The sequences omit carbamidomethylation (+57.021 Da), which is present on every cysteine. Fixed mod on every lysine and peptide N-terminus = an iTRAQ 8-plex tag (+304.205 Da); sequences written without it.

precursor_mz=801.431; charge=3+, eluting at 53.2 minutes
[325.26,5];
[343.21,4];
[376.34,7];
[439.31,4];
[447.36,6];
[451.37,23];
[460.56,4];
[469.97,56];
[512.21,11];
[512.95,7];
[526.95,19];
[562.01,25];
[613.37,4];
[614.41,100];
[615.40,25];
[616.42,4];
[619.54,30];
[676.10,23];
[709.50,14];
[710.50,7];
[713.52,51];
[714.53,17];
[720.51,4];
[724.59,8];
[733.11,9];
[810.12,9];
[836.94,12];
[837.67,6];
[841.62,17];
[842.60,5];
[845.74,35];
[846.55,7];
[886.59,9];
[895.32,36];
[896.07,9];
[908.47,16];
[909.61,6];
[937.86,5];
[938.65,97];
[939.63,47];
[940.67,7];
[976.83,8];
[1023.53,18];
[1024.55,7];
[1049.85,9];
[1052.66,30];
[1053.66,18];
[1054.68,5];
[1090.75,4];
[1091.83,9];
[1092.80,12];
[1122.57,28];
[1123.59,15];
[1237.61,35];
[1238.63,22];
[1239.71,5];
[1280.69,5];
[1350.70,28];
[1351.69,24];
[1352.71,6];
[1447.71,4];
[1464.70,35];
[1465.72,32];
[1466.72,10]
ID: AADFAQDVDINPGAVYK (0.99)
PTMs: only the fixed ones
Elemental formula: C94[13C]14H168N26[15N]2O33
Monoisotopic mass: 2401.2739 Da
From protein: Zinc finger protein 462 (Zfp462, A0ABK0LIX2)
Location: 1498-1514
Order not fixed by the main ion series: D3-F4, A5-Q6
Annotation:
451.37  y1
614.41  y2
713.52  y3
841.62  y5
938.65  y6
469.97  y6++
1052.66  y7
526.95  y7++
1280.69  y9
376.34  b1
447.36  b2
709.50  b4
908.47  b6
1023.53  b7
1122.57  b8
562.01  b8++
1237.61  b9
619.54  b9++
1350.70  b10
676.10  b10++
1464.70  b11
733.11  b11++
810.12  b13++
845.74  b14++
895.32  b15++
976.83  b16++
1447.71  b11-NH3
615.40  y2 M+1
710.50  b4 M+1
714.53  y3 M+1
842.60  y5 M+1
909.61  b6 M+1
939.63  y6 M+1
1024.55  b7 M+1
1053.66  y7 M+1
1123.59  b8 M+1
1238.63  b9 M+1
1351.69  b10 M+1
1465.72  b11 M+1

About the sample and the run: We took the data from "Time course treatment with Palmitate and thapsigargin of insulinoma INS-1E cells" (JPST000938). Sample source (organism): Rattus rattus. Sample details: material: INS-1E insulinoma cells; strain: INS-1E. The proteins had been digested by trypsin. The measurements used LTQ Orbitrap Velos as the mass spectrometer and CID for fragmentation. The fragment scans are low resolution (about ±0.5 m/z).